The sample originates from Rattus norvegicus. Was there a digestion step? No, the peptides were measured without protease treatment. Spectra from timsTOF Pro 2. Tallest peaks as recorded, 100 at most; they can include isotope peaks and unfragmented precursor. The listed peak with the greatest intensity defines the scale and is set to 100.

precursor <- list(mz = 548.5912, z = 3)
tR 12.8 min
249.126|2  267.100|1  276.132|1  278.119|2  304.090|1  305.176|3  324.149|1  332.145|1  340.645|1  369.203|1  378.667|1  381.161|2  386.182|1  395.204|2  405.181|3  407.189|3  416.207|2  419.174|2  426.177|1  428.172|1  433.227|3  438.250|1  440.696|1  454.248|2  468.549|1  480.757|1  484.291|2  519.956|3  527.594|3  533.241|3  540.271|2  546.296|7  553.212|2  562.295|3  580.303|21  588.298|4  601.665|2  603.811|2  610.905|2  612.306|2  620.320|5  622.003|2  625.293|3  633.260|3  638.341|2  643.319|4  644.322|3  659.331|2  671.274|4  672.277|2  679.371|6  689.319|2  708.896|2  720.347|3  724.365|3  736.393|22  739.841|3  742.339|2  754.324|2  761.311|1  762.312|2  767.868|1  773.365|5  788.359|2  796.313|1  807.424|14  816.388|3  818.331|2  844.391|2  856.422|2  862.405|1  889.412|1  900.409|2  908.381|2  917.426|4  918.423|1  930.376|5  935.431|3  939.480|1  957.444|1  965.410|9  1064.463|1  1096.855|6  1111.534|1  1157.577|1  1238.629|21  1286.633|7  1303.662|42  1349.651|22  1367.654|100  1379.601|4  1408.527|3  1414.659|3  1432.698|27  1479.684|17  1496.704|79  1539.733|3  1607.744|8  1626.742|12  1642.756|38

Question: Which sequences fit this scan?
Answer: FEEM(+15.99)RQAGVFQSAK
ID confidence: firm, 99%
Alternatives: none found

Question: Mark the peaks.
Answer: y12 at 1367.654, y13 at 1496.704, y12-CH4SO at 1303.662, y13-CH4SO at 1432.698, y12-H2O at 1349.651, y7 at 736.393, y11 at 1238.629, y5 at 580.303, b13-H2O at 1479.684, y8 at 807.424, b8 at 965.410, y10^2 at 546.296, y6 at 679.371, y13-H2O^2 at 739.841, y4 at 433.227, y3 at 305.176, y5-H2O at 562.295, b7 at 908.381, b7-CH4SO at 844.391, a2 at 249.126, b6^2 at 419.174, y4-NH3 at 416.207, y8-H2O^2 at 395.204, b9 at 1064.463, internal FQ at 276.132

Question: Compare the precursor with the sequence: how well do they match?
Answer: Error in ppm: -15.5 (calculated m/z 548.5997).

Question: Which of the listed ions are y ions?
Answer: y3, y4, y5, y6, y7, y8, y10, y11, y12 and y13.